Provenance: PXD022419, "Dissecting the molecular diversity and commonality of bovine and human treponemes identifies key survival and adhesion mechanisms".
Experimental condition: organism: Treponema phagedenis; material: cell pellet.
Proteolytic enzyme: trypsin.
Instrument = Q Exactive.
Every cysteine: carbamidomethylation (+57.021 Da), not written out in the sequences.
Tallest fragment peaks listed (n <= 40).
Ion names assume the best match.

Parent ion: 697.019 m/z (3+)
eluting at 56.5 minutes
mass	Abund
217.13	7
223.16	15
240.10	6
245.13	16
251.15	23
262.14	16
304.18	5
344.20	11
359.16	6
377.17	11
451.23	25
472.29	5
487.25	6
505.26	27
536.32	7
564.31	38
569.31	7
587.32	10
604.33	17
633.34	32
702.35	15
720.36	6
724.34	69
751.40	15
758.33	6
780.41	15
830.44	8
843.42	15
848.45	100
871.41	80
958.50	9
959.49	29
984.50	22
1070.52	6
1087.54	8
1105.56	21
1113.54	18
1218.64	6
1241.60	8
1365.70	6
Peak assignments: {"y2 +DK": 262.14, "y3 +D": 377.17, "y4 +K": 505.26, "y5 +V": 604.33, "y6 +F": 751.40, "y7 +P": 848.45, "y9 +EQ": 1105.56, "y10 +L": 1218.64, "y11 +F": 1365.70, "b2 +HL": 251.15, "b4 +AE": 451.23, "b5 +I": 564.31, "b6 +C": 724.34, "b7 +F": 871.41, "b8 +L": 984.50, "b9 +E": 1113.54, "b10 +Q": 1241.60, "y3-H2O": 359.16, "y4-H2O": 487.25, "y7-H2O": 830.44, "y8-H2O": 958.50, "y8-NH3": 959.49, "y9-H2O": 1087.54, "b3-H2O": 304.18, "a2": 223.16, "a5": 536.32, "a7": 843.42, "int. PF-CO": 217.13, "int. PF": 245.13, "int. PFV": 344.20, "int. PFVK": 472.29, "int. PFVKD": 587.32, "int. PFVKDD": 702.35}
Peptide candidates:
1) HLAEICFLEQPFVKDDK (0.99)
Elemental formula: C95H145N23O28S | Explained intensity: 90% | Bond coverage: 13 of 16